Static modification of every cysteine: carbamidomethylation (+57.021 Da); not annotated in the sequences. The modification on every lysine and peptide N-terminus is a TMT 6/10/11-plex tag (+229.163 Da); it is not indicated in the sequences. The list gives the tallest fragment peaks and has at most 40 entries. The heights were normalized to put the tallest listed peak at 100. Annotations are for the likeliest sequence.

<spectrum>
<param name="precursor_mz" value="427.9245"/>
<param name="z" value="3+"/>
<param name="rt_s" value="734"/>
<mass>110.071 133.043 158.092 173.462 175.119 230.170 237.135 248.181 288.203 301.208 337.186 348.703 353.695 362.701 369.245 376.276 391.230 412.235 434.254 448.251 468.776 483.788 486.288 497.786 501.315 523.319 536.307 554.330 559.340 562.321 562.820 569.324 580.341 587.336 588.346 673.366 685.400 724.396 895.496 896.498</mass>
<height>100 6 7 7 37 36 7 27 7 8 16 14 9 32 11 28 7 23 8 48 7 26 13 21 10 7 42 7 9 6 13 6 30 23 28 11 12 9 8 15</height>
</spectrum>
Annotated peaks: 175.119 [y1 +R], 288.203 [y2 +L], 501.315 [y4 +NV], 588.346 [y5 +S], 685.400 [y6 +P], 896.498 [y9 +PGG], 391.230 [b6^2], 895.496 [b7 +N], 448.251 [b7^2], 497.786 [b8^2 +V], 554.330 [b9^2 +L], 158.092 [y1-NH3], 523.319 [b3-NH3], 580.341 [b4-NH3], 230.170 [whole tag]
Interpretation: RPGGPSNVLR
ID confidence: 99%
Precursor mass error: +0.0 ppm; Share of listed intensity explained: 38%; Bonds covered: 7 of 9; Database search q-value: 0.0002; Protein match: Vacuolar protein sorting-associated protein 53 homolog (VPS53, Q5VIR6); Position in protein: 230-239; Taxon: Homo sapiens; Residues whose order the peaks leave open: P2-G4

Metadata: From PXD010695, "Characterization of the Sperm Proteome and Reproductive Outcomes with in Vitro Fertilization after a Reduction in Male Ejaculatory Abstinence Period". Biological source: Homo sapiens. Proteolysis: trypsin. Run on Orbitrap Fusion, fragmented with HCD.